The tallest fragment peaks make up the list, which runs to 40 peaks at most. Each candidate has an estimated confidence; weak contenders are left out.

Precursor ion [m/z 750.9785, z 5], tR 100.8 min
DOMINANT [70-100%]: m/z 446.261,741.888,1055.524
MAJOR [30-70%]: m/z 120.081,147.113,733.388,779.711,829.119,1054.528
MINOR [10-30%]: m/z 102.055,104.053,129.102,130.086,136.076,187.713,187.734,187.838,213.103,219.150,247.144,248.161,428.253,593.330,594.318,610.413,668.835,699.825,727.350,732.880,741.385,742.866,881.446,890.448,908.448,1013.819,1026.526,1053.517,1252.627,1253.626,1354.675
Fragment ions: 147.11 -> y1, 610.41 -> y5, 742.87 -> y12++, 247.14 -> b2, 129.10 -> y1-H2O, 130.09 -> y1-NH3, 1253.63 -> b25-H2O++, 219.15 -> a2, 102.06 -> imm E, 120.08 -> imm F
Match: VFVTGPLPAEGRAALAQAADCEVEQWNSDDPIPRK, 60% / something unlisted, 40%
Precursor neutral mass: 3749.856 Da

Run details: Species sampled: Mus musculus. Experimental condition: strain: C57BL/10J; extract: SDS lysate, MED FASP LysC and trypsin digest. Proteolytic enzyme: trypsin. Acquisition: HCD on Q Exactive HF.